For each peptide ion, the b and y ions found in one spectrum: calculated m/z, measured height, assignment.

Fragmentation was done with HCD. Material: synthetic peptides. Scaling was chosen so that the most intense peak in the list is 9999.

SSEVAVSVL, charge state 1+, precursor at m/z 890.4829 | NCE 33
- 175.071 (1844) (b2);
- 231.170 (1282) (y2);
- 304.114 (9623) (b3);
- 403.182 (8832) (b4);
- 474.219 (9999) (b5);
- 573.288 (1273) (b6)

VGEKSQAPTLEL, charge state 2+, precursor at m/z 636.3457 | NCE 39
- 132.102 (3999) (y1);
- 157.097 (1426) (b2);
- 261.145 (1417) (y2);
- 286.140 (1172) (b3);
- 315.166 (1072) (b6++);
- 350.685 (684) (b7++);
- 374.229 (319) (y3);
- 399.211 (607) (b8++);
- 414.235 (1503) (b4);
- 449.735 (601) (b9++);
- 475.276 (256) (y4);
- 501.267 (1139) (b5);
- 572.329 (1086) (y5);
- 629.325 (2145) (b6);
- 643.366 (238) (y6);
- 700.362 (9999) (b7);
- 797.415 (291) (b8);
- 898.463 (3457) (b9);
- 1011.547 (716) (b10)

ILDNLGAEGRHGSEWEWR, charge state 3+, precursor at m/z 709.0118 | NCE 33
- 175.119 (4060) (y1);
- 227.175 (1697) (b2);
- 342.202 (1188) (b3);
- 361.198 (3071) (y2);
- 456.245 (597) (b4);
- 650.302 (2186) (y10++);
- 676.320 (1306) (y4);
- 714.824 (599) (y11++);
- 750.342 (1157) (y12++);
- 778.853 (9999) (y13++);
- 835.395 (3161) (y14++);
- 892.417 (4514) (y15++);
- 949.416 (1157) (y7);
- 949.930 (8749) (y16++);
- 1006.472 (3762) (y17++);
- 1086.475 (1169) (y8)

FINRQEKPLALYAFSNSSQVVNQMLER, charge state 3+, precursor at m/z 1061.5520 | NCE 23
- 175.119 (3254) (y1);
- 417.246 (3459) (y3);
- 548.286 (2934) (y4);
- 655.883 (4272) (b11++);
- 676.345 (1982) (y5);
- 737.414 (3029) (b12++);
- 772.933 (5829) (b13++);
- 788.405 (2756) (b6);
- 790.388 (9999) (y6);
- 846.467 (4973) (b14++);
- 889.456 (7582) (y7);
- 889.983 (3156) (b15++);
- 916.500 (4851) (b7);
- 936.949 (1477) (y16++);
- 947.005 (3110) (b16++);
- 988.524 (6640) (y8);
- 990.521 (3764) (b17++);
- 1098.066 (5859) (b19++);
- 1116.583 (2561) (y9);
- 1134.078 (1529) (y20++);
- 1147.600 (8549) (b20++);
- 1197.134 (5234) (b21++);
- 1198.126 (5043) (y21++);
- 1203.615 (5561) (y10);
- 1290.647 (4672) (y11);
- 1318.185 (1908) (b23++);
- 1326.676 (1516) (y23++);
- 1404.690 (2158) (y12);
- 1491.722 (4521) (y13);
- 1638.790 (3049) (y14);
- 1872.891 (1448) (y16)

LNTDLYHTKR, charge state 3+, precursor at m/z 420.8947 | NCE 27
- 175.119 (1726) (y1);
- 228.134 (1952) (b2);
- 271.164 (1220) (y4++);
- 303.214 (609) (y2);
- 329.182 (77) (b3);
- 352.696 (1437) (y5++);
- 404.262 (2464) (y3);
- 409.238 (4065) (y6++);
- 444.209 (342) (b4);
- 466.751 (2932) (y7++);
- 517.275 (9999) (y8++);
- 541.320 (4333) (y4);
- 543.783 (275) (b9++);
- 574.296 (9081) (y9++);
- 704.384 (3562) (y5);
- 817.468 (1467) (y6);
- 932.495 (1554) (y7);
- 1033.542 (47) (y8)

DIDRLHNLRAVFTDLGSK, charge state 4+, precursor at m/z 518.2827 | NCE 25
- 147.113 (862) (y1);
- 202.629 (242) (y4++);
- 229.118 (2040) (b2);
- 291.166 (885) (y3);
- 375.698 (1710) (b6++);
- 384.200 (233) (y7++);
- 404.250 (3647) (y4);
- 432.720 (373) (b7++);
- 435.246 (544) (b11+++);
- 484.269 (1330) (b12+++);
- 486.600 (434) (y13+++);
- 519.277 (1338) (y5);
- 556.294 (6542) (b14+++);
- 593.988 (293) (b15+++);
- 603.846 (646) (y11++);
- 612.995 (339) (b16+++);
- 613.330 (658) (b5);
- 614.671 (9999) (y16+++);
- 620.325 (798) (y6);
- 652.365 (1521) (b11++);
- 652.366 (1521) (y17+++);
- 660.867 (3452) (y12++);
- 725.899 (1263) (b12++);
- 833.937 (1815) (b14++);
- 918.989 (316) (b16++)

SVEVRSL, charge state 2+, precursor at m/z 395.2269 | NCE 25
- 132.102 (55) (y1);
- 187.108 (2634) (b2);
- 219.134 (59) (y2);
- 286.164 (8) (b5++);
- 302.177 (40) (y5++);
- 316.150 (228) (b3);
- 329.680 (11) (b6++);
- 351.711 (283) (y6++);
- 375.235 (353) (y3);
- 415.219 (12) (b4);
- 474.303 (1813) (y4);
- 571.320 (56) (b5);
- 603.346 (9999) (y5);
- 658.352 (36) (b6);
- 702.414 (111) (y6)

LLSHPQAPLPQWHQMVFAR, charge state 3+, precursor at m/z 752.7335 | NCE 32
- 175.119 (1012) (y1);
- 227.175 (197) (b2);
- 246.156 (152) (y2);
- 393.224 (180) (y3);
- 444.729 (691) (y7++);
- 451.266 (740) (b4);
- 537.769 (236) (y8++);
- 623.333 (1016) (y5);
- 650.324 (2488) (y10++);
- 747.415 (1080) (b7);
- 751.392 (1764) (y6);
- 753.404 (9999) (b13++);
- 755.393 (727) (y12++);
- 790.911 (494) (y13++);
- 817.434 (220) (b14++);
- 888.451 (1843) (y7);
- 903.467 (2240) (y15++);
- 957.552 (1388) (b9);
- 1074.530 (747) (y8);
- 1182.663 (490) (b11);
- 1299.641 (894) (y10);
- 1509.778 (175) (y12)

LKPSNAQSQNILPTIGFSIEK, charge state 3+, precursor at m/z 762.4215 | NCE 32
- 147.113 (939) (y1);
- 242.186 (2213) (b2);
- 276.155 (457) (y2);
- 389.239 (283) (y3);
- 476.271 (992) (y4);
- 477.754 (123) (b9++);
- 496.277 (2251) (y9++);
- 534.775 (1583) (b10++);
- 540.314 (336) (b5);
- 552.819 (291) (y10++);
- 591.317 (817) (b11++);
- 623.340 (462) (y5);
- 680.361 (2455) (y6);
- 730.411 (314) (y13++);
- 739.410 (535) (b7);
- 793.445 (1327) (y7);
- 894.493 (1227) (y8);
- 954.500 (730) (b9);
- 991.546 (9999) (y9);
- 1022.539 (182) (y19++);
- 1068.543 (1787) (b10);
- 1086.587 (360) (y20++);
- 1104.630 (1572) (y10);
- 1181.627 (1008) (b11);
- 1217.714 (195) (y11);
- 1294.711 (646) (b12);
- 1331.757 (213) (y12)